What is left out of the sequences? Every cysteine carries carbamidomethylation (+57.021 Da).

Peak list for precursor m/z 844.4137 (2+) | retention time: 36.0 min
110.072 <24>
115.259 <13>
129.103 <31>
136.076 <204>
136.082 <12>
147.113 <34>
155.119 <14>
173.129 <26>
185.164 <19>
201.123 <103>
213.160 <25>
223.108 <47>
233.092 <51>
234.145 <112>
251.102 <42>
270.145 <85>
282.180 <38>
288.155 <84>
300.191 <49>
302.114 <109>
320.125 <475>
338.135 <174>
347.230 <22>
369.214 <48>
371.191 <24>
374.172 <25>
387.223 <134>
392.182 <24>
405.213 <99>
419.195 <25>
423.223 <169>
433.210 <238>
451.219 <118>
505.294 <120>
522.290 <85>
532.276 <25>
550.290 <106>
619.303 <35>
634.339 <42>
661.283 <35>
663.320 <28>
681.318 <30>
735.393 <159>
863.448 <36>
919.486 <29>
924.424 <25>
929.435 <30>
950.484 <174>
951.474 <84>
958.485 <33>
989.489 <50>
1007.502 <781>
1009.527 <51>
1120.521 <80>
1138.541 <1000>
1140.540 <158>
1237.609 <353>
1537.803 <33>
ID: YSSLVMGSQTESALSK [0.99]
Precursor error: -0.4 ppm
From protein: Ligand-dependent corepressor (LCOR, Q96JN0)
Protein positions: 275-290
Organism: Homo sapiens
Fragment matches: 129.10 [y1-H2O], 136.08 [immonium Y], 147.11 [y1], 173.13 [int SL-CO], 185.16 [int LV-CO], 201.12 [int SL], 213.16 [int LV], 223.11 [a2], 233.09 [b2-H2O], 234.15 [y2], 251.10 [b2], 270.15 [int SSL-H2O], 282.18 [int SLV-H2O], 288.16 [int SSL], 300.19 [int SLV], 320.13 [b3-H2O], 338.14 [b3], 347.23 [y3], 387.22 [int SSLV], 423.22 [y8-H2O++], 433.21 [b4-H2O], 451.22 [b4], 505.29 [y5], 522.29 [a5], 532.28 [b5-H2O], 550.29 [b5], 619.30 [y12++], 634.34 [y6], 663.32 [b6-H2O], 735.39 [y7], 863.45 [y8], 950.48 [y9], 989.49 [y10-H2O], 1007.50 [y10], 1120.52 [y11-H2O], 1138.54 [y11], 1237.61 [y12]

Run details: The analysed material came from Homo sapiens. The data were collected using HCD fragmentation.